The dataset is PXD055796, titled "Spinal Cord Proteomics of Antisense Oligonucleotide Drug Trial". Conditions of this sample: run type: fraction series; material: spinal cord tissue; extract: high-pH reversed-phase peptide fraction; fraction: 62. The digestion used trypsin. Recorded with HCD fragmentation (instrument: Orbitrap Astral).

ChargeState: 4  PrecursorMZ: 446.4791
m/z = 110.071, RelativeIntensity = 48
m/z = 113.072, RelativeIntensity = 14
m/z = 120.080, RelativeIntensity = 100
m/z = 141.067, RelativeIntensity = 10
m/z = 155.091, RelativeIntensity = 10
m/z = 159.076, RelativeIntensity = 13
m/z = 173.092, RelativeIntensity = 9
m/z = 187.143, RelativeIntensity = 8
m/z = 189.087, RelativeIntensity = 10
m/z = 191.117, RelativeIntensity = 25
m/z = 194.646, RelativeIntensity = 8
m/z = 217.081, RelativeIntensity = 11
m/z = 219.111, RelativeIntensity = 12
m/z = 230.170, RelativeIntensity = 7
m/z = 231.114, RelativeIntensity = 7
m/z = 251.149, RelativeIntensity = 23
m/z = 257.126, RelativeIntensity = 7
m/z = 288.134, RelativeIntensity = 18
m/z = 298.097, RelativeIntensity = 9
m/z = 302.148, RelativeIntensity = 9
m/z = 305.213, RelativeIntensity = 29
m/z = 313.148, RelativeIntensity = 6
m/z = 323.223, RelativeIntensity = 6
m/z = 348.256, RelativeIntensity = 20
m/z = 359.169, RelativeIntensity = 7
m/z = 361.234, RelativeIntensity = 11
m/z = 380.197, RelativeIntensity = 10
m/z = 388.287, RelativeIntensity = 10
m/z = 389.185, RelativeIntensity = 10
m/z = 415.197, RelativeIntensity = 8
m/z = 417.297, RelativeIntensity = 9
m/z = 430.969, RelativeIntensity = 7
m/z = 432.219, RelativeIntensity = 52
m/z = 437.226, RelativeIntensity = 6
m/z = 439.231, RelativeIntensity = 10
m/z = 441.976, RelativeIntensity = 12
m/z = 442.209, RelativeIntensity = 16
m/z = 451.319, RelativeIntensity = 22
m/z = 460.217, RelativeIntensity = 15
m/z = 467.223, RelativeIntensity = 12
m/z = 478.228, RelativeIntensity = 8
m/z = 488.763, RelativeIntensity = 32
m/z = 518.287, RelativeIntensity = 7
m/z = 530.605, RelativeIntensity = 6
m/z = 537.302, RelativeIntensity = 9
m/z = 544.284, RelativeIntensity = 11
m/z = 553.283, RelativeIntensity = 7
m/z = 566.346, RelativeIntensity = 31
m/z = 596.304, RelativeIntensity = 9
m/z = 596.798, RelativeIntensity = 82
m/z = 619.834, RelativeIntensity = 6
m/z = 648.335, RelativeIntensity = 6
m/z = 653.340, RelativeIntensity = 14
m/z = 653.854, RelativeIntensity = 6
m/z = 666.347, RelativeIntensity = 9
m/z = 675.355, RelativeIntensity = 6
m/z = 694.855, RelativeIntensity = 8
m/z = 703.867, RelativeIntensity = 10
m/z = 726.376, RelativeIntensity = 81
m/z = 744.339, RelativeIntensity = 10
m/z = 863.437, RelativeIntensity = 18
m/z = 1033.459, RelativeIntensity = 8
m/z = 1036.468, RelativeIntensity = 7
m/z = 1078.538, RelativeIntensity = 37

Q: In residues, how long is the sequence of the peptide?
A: 13 amino acid residues.

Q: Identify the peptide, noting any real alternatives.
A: GTFATLSELHC(+57.02)DK(+304.21)
How sure: 0.99

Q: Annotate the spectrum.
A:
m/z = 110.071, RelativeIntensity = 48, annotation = H immonium
m/z = 113.072, RelativeIntensity = 14, annotation = unknown
m/z = 120.080, RelativeIntensity = 100, annotation = F immonium
m/z = 141.067, RelativeIntensity = 10, annotation = b2-H2O
m/z = 155.091, RelativeIntensity = 10, annotation = unknown
m/z = 159.076, RelativeIntensity = 13, annotation = b2
m/z = 173.092, RelativeIntensity = 9, annotation = int AT
m/z = 187.143, RelativeIntensity = 8, annotation = unknown
m/z = 189.087, RelativeIntensity = 10, annotation = int SE-CO
m/z = 191.117, RelativeIntensity = 25, annotation = int FA-CO
m/z = 194.646, RelativeIntensity = 8, annotation = unknown
m/z = 217.081, RelativeIntensity = 11, annotation = int SE
m/z = 219.111, RelativeIntensity = 12, annotation = int FA
m/z = 230.170, RelativeIntensity = 7, annotation = unknown
m/z = 231.114, RelativeIntensity = 7, annotation = unknown
m/z = 251.149, RelativeIntensity = 23, annotation = int LH
m/z = 257.126, RelativeIntensity = 7, annotation = unknown
m/z = 288.134, RelativeIntensity = 18, annotation = b3-H2O
m/z = 298.097, RelativeIntensity = 9, annotation = int HC(+57.02)
m/z = 302.148, RelativeIntensity = 9, annotation = unknown
m/z = 305.213, RelativeIntensity = 29, annotation = intact tag
m/z = 313.148, RelativeIntensity = 6, annotation = unknown
m/z = 323.223, RelativeIntensity = 6, annotation = unknown
m/z = 348.256, RelativeIntensity = 20, annotation = unknown
m/z = 359.169, RelativeIntensity = 7, annotation = b4-H2O
m/z = 361.234, RelativeIntensity = 11, annotation = unknown
m/z = 380.197, RelativeIntensity = 10, annotation = unknown
m/z = 388.287, RelativeIntensity = 10, annotation = unknown
m/z = 389.185, RelativeIntensity = 10, annotation = unknown
m/z = 415.197, RelativeIntensity = 8, annotation = unknown
m/z = 417.297, RelativeIntensity = 9, annotation = unknown
m/z = 430.969, RelativeIntensity = 7, annotation = unknown
m/z = 432.219, RelativeIntensity = 52, annotation = y4++
m/z = 437.226, RelativeIntensity = 6, annotation = unknown
m/z = 439.231, RelativeIntensity = 10, annotation = unknown
m/z = 441.976, RelativeIntensity = 12, annotation = parent-H2O++++
m/z = 442.209, RelativeIntensity = 16, annotation = unknown
m/z = 451.319, RelativeIntensity = 22, annotation = y1
m/z = 460.217, RelativeIntensity = 15, annotation = b5-H2O
m/z = 467.223, RelativeIntensity = 12, annotation = int SELH
m/z = 478.228, RelativeIntensity = 8, annotation = b5
m/z = 488.763, RelativeIntensity = 32, annotation = y5++
m/z = 518.287, RelativeIntensity = 7, annotation = unknown
m/z = 530.605, RelativeIntensity = 6, annotation = unknown
m/z = 537.302, RelativeIntensity = 9, annotation = unknown
m/z = 544.284, RelativeIntensity = 11, annotation = y6-H2O++
m/z = 553.283, RelativeIntensity = 7, annotation = y6++
m/z = 566.346, RelativeIntensity = 31, annotation = y2
m/z = 596.304, RelativeIntensity = 9, annotation = unknown
m/z = 596.798, RelativeIntensity = 82, annotation = y7++
m/z = 619.834, RelativeIntensity = 6, annotation = unknown
m/z = 648.335, RelativeIntensity = 6, annotation = unknown
m/z = 653.340, RelativeIntensity = 14, annotation = y8++
m/z = 653.854, RelativeIntensity = 6, annotation = unknown
m/z = 666.347, RelativeIntensity = 9, annotation = unknown
m/z = 675.355, RelativeIntensity = 6, annotation = unknown
m/z = 694.855, RelativeIntensity = 8, annotation = y9-H2O++
m/z = 703.867, RelativeIntensity = 10, annotation = y9++
m/z = 726.376, RelativeIntensity = 81, annotation = y3
m/z = 744.339, RelativeIntensity = 10, annotation = unknown
m/z = 863.437, RelativeIntensity = 18, annotation = y4
m/z = 1033.459, RelativeIntensity = 8, annotation = unknown
m/z = 1036.468, RelativeIntensity = 7, annotation = unknown
m/z = 1078.538, RelativeIntensity = 37, annotation = unknown

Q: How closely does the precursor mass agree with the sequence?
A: Against the calculated m/z of 446.4808, the error is -3.9 ppm.

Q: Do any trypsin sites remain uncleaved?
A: Count: 0.

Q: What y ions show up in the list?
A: y1, y2, y3, y4, y5, y6, y7, y8 and y9.